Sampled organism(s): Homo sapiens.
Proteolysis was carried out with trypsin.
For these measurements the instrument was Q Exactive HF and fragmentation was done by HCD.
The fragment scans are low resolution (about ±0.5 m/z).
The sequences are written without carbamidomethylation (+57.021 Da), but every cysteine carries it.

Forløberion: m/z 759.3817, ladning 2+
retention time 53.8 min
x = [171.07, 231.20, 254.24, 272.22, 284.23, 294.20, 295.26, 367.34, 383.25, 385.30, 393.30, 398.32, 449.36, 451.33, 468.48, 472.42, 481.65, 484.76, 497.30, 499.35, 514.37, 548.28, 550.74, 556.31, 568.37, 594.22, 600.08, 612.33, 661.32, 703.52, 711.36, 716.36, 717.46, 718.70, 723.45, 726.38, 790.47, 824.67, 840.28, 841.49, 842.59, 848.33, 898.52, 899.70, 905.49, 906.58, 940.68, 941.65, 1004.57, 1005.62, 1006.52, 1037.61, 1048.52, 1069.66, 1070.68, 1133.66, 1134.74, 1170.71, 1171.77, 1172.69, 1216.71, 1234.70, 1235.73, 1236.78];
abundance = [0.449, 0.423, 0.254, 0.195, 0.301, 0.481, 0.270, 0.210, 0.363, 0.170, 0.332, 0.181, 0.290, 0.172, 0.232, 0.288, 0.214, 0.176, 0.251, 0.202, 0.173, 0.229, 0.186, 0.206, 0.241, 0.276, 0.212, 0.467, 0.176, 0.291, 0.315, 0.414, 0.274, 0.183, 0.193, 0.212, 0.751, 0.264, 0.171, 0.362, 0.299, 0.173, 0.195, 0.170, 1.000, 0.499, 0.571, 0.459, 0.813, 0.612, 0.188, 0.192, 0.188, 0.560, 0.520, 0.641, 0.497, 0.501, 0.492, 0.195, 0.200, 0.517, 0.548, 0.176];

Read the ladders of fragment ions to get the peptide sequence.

The 2+ precursor ion, m/z 759.3817, has neutral mass 1516.749 Da.

The y series goes from the C-terminus, and its starting value is water plus a proton (19.018):
y2 294.20: +275.18 = a gap, perhaps C(+57.02) + D, or F + K/Q, or K/Q + M(+15.99)
y3 393.30: +99.10 = V
y4 556.31: +163.01 = Y
y5 703.52: +147.21 = possibly F, or M(+15.99)
y6 790.47: +86.95 = S
y7 905.49: +115.02 = D
y8 1004.57: +99.08 = V
y9 1133.66: +129.09 = E
y10 1234.70: +101.04 = T
Remainder from the last y ion to MH+: 283.06 = a gap, perhaps P + W

The b series goes from the N-terminus, and its starting value is a proton (1.007):
b2 171.07: +170.06 = a gap, perhaps A + V, or G + L/I
b3 284.23: +113.16 = L/I
b4 385.30: +101.07 = T
b5 514.37: +129.07 = E

These singly charged ions give only part of the sequence: [gap 170.06]LTEVDS[gap 147.21]YV[gap 275.18]. Mass does not tell L from I, so L stands for either.

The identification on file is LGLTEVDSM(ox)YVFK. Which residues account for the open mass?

The gap of 170.06 is LG, calculated 170.106.
The gap of 147.21 is M(ox), calculated 147.035.
The gap of 275.18 is FK, calculated 275.163.
Calculated mass 1516.748 Da; observed 1516.749 Da.

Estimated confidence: 99%
Peak identities:
- 171.07: b(2)
- 284.23: b(3)
- 294.20: y(2)
- 367.34: b(4)-H2O
- 385.30: b(4)
- 393.30: y(3)
- 514.37: b(5)
- 556.31: y(4)
- 703.52: y(5)
- 790.47: y(6)
- 905.49: y(7)
- 906.58: y(7) isotope
- 1004.57: y(8)
- 1005.62: y(8) isotope
- 1133.66: y(9)
- 1134.74: y(9) isotope
- 1234.70: y(10)